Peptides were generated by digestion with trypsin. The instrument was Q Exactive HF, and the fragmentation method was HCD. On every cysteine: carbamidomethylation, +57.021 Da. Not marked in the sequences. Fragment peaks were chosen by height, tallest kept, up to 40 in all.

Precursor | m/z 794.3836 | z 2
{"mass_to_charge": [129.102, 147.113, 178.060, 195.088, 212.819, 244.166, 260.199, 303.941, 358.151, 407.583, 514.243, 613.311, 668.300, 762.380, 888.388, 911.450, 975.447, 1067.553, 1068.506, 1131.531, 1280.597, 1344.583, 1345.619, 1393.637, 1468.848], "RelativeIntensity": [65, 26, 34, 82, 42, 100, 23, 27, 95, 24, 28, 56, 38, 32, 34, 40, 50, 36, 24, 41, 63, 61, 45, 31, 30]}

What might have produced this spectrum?
GHYVGVPTM[Oxidation]RDDPK, 99%

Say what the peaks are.
y1-H2O 129.10, y1 147.11, b2 195.09, y2 244.17, b3 358.15, b5 514.24, b6 613.31, prec-CH4SO 2+ 762.38, y8 975.45, y10-CH4SO 1067.55, y10 1131.53, b12-CH4SO 1280.60, b12 1344.58

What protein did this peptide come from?
Nebulin (Neb, A0A571BF58), residues 4983 to 4996.